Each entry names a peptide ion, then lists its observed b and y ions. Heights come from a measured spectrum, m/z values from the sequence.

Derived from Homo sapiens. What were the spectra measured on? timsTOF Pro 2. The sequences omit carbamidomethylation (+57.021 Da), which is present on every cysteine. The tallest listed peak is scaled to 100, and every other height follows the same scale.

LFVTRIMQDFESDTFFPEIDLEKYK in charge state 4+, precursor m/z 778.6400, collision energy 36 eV
261.160 33 b2
310.176 24 y2
360.228 23 b3
438.271 40 y3
461.276 15 b4
495.284 20 b8 2+
519.279 42 y8 2+
552.797 17 b9 2+
567.314 29 y4
567.806 63 y9 2+
617.377 21 b5
641.340 57 y10 2+
680.398 17 y5
690.853 29 b11 2+
714.874 31 y11 2+
730.461 18 b6
734.369 24 b12 2+
765.398 48 y12 2+
791.882 30 b13 2+
795.425 30 y6
822.911 33 y13 2+
861.502 22 b7
866.427 43 y14 2+
908.509 23 y7
930.949 17 y15 2+
989.474 23 b16 2+
989.560 14 b8
1004.483 15 y16 2+
1037.551 12 y8
1061.996 32 y17 2+
1104.587 19 b9
1126.026 17 y18 2+
1134.604 100 y9
1191.546 15 y19 2+
1251.655 21 b10
1273.120 5 b21 2+
1281.672 29 y10
1376.662 19 y22 2+
1380.698 11 b11
1428.741 14 y11
1529.789 8 y12
1582.757 7 b13

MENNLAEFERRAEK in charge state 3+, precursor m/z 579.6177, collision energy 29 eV
261.090 33 b2
375.133 27 b3
489.176 18 b4
532.778 30 y8 2+
568.296 28 y9 2+
602.260 14 b5
624.838 24 y10 2+
659.395 26 y5
681.860 29 y11 2+
695.830 28 b11 2+
731.349 31 b12 2+
738.881 100 y12 2+
795.870 27 b13 2+
803.403 70 y13 2+
935.506 28 y7

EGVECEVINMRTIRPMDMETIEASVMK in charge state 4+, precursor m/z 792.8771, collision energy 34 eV
415.182 71 b4
535.291 100 y5
575.213 84 b5
664.333 32 y6
878.465 29 y8
958.463 68 b16 2+
1007.508 48 y9

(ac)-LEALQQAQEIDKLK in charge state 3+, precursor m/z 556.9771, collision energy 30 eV
260.197 11 y2
308.705 8 y5 2+
373.226 11 y6 2+
388.292 17 y3
503.319 37 y4
616.403 100 y5
705.367 8 b12 2+
725.383 4 b6
757.415 8 y13 2+
761.909 2 b13 2+
873.504 8 y7
924.479 11 b8
1053.521 11 b9
1166.605 7 b10
1281.632 4 b11

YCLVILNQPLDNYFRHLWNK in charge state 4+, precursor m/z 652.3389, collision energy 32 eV
437.185 42 b3
536.254 47 b4
649.338 20 b5
696.844 30 y10 2+
753.386 54 y11 2+
762.422 31 b6
801.912 100 y12 2+
865.942 29 y13 2+
979.505 38 y15 2+

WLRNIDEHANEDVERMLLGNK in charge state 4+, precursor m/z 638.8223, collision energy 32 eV
261.156 41 y2
318.177 53 y3
399.716 30 b6 2+
416.247 40 y7 2+
530.303 44 y9 2+
532.767 87 b8 2+
544.345 4 y5
568.286 73 b9 2+
570.315 23 b4
587.816 30 y10 2+
652.337 55 y11 2+
675.386 9 y6
683.399 11 b5
689.829 100 b11 2+
709.359 49 y12 2+
744.877 92 y13 2+
747.342 31 b12 2+
798.426 8 b6
813.407 46 y14 2+
877.928 52 y15 2+
927.468 76 b7
960.530 34 y8
1064.527 4 b8
1118.052 43 b18 2+
1174.625 28 y10

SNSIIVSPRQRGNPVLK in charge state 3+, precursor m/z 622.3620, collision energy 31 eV
289.114 45 b3
402.198 44 b4
515.282 27 b5
626.368 37 y11 2+
627.382 15 y6
675.902 21 y12 2+
732.444 100 y13 2+
788.986 34 y14 2+
803.445 33 b15 2+
832.502 29 y15 2+
859.987 30 b16 2+
889.523 24 y16 2+

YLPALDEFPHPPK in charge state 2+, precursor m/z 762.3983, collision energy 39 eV
244.166 27 y2
277.155 40 b2
341.218 100 y3
374.207 26 b3
445.245 12 b4
478.277 28 y4
575.330 24 y5
673.356 28 b6
722.398 15 y6
851.441 18 y7
949.467 44 b8
966.468 10 y8
1079.552 29 y9
1150.589 32 y10
1183.578 14 b10
1247.642 25 y11

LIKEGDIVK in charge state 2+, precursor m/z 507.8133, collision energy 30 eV
227.175 12 b2
246.181 9 y2
355.270 7 b3
359.265 16 y3
474.292 18 y4
484.313 7 b4
531.314 36 y5
541.334 4 b5
656.361 3 b6
660.356 50 y6
769.445 8 b7
788.451 100 y7
868.514 15 b8
901.535 7 y8

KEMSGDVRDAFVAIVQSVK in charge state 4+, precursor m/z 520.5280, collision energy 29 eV
246.181 16 y2
333.213 29 y3
374.171 13 b7 2+
389.185 14 b3
461.272 37 y4
476.217 5 b4
509.735 21 b9 2+
533.239 9 b5
545.253 32 b10 2+
560.340 64 y5
618.788 100 b11 2+
648.266 12 b6
668.322 21 b12 2+
673.424 20 y6
703.840 25 b13 2+
744.461 31 y7
760.382 11 b14 2+
843.530 9 y8
1089.499 10 b10
1236.568 6 b11

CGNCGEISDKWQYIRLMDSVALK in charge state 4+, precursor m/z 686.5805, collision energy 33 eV
332.102 88 b3
492.133 42 b4
516.797 59 y9 2+
517.334 79 y5
549.154 67 b5
573.339 62 y10 2+
632.361 61 y6
654.871 59 y11 2+
678.197 39 b6
718.900 100 y12 2+
791.281 56 b7
811.940 25 y13 2+
875.987 95 y14 2+
876.486 41 y8
878.313 41 b8
933.501 30 y15 2+
977.017 59 y16 2+
993.340 45 b9
1033.559 82 y17 2+
1056.477 73 b17 2+
1098.080 26 y18 2+
1121.435 68 b10
1126.591 80 y19 2+
1157.506 58 b19 2+
1206.606 44 y20 2+
1207.040 29 b20 2+
1242.559 42 b21 2+

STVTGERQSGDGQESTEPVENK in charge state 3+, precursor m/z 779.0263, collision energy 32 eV
389.203 63 b4
586.320 100 y5
609.286 91 y11 2+
652.297 64 b13 2+
695.310 39 y13 2+
802.855 14 y15 2+
816.410 43 y7
875.380 24 b17 2+
903.442 39 y8
973.938 47 y18 2+
1003.480 27 b10
1024.462 77 y19 2+
1037.962 54 b20 2+
1118.507 20 b11
1303.587 33 b13